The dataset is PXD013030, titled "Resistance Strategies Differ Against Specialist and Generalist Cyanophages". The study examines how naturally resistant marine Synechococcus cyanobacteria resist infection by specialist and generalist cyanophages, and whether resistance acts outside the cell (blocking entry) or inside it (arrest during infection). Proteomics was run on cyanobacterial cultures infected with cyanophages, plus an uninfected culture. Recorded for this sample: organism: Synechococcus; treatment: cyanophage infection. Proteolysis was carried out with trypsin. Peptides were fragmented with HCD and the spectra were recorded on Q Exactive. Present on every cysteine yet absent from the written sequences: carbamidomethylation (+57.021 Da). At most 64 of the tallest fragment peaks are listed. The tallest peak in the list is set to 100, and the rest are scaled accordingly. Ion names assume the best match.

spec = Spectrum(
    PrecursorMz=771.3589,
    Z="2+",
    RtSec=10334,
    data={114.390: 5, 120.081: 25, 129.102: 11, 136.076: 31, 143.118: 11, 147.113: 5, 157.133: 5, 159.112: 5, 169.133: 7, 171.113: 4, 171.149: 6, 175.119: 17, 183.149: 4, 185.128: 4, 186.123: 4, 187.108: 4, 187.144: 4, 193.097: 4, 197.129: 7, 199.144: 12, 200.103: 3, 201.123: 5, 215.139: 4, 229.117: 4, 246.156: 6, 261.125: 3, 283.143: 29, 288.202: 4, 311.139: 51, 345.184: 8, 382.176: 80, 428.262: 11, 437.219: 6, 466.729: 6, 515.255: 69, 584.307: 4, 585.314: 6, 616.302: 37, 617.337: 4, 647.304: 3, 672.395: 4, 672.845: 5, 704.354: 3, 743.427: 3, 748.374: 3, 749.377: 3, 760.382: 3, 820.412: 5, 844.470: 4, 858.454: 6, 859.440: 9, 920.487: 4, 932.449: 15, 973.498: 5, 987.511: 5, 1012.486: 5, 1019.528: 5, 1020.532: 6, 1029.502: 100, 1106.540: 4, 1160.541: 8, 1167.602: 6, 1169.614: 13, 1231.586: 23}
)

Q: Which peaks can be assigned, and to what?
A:
- y1 +R, 175.119
- y2 +A, 246.156
- y6, 704.354
- y8 +PM, 932.449
- y8++, 466.729
- y9 +P, 1029.502
- y9++, 515.255
- y10 +M, 1160.541
- y11 +A, 1231.586
- b2 +YF, 311.139
- b3 +A, 382.176
- y9-NH3, 1012.486
- a2, 283.143
- SL internal, 201.123
- imm. F, 120.081
- imm. Y, 136.076

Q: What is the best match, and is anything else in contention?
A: YFAMPPMSLEEAR [firm]